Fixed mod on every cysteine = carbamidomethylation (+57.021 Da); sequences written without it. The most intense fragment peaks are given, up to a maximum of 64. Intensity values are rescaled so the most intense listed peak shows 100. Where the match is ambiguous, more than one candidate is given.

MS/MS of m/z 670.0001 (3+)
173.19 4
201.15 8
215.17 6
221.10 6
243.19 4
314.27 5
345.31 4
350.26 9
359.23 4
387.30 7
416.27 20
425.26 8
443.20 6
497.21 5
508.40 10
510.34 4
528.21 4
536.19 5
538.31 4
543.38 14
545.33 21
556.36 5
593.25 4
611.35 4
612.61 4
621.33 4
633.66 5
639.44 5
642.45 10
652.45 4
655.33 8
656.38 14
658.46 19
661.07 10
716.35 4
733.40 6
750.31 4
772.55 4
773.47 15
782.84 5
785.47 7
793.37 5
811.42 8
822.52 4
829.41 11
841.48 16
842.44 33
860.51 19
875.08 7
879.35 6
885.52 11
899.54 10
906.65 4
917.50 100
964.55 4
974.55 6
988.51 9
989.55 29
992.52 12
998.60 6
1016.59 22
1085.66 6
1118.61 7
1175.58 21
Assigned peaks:
215.17  a_2
243.19  b_2
314.27  b_3
359.23  y_3
416.27  y_4
425.26  b_4-H2O
443.20  b_4
538.31  b_5-H2O
545.33  y_5
556.36  b_5
639.44  b_6-H2O
658.46  y_6
772.55  b_7
773.47  y_7
811.42  b_8-H2O
829.41  b_8
842.44  y_8-H2O
860.51  y_8
899.54  y_9-H2O
917.50  y_9 or b_18^2
974.55  b_9-H2O
992.52  b_9
998.60  y_10-H2O
1016.59  y_10
Interpretation: EIAEITDGYVGSDLEGIAR
Estimated confidence: 99%
Mods: none; Formula: C86H138N22O33; Theoretical neutral mass: 2006.9797 Da; Error: -0.6 ppm; Explained intensity: 54%; Bonds covered: 13 of 18; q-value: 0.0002; Neutral mass: 2006.978 Da

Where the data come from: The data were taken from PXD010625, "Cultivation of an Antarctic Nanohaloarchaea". The digest was prepared with trypsin. Instrument used: Orbitrap Fusion Lumos. Expect fragment mass errors of up to 0.5 m/z.